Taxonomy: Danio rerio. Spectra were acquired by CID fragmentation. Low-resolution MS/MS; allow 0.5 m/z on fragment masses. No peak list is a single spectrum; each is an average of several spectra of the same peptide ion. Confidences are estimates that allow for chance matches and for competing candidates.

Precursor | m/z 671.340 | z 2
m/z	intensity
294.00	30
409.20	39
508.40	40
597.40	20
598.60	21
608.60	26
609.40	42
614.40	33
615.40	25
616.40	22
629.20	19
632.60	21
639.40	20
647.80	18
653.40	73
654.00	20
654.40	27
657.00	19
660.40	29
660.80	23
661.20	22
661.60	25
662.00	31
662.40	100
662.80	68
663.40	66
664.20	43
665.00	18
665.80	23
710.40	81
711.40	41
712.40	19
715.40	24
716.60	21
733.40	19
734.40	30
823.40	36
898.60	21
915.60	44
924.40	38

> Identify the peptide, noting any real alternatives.
  GVNFTLTTVDM(+15.99)K, probability 99%

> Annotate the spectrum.
294.00 y2, 409.20 y3, 508.40 y4, 609.40 y5, 614.40 b6-18, 662.40 parent-18^2, 710.40 y6, 711.40 y6 isotope, 715.40 b7-18, 733.40 b7, 823.40 y7, 924.40 y8

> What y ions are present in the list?
y2, y3, y4, y5, y6, y7 and y8.

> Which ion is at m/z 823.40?
The ion y7 gives the peak at m/z 823.40; it corresponds to the last 7 residues (LTTVDMK), charge 1+.

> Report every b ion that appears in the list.
b7.

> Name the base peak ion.
m/z 662.40 is due to parent-18^2, that is, the whole peptide after loss of water.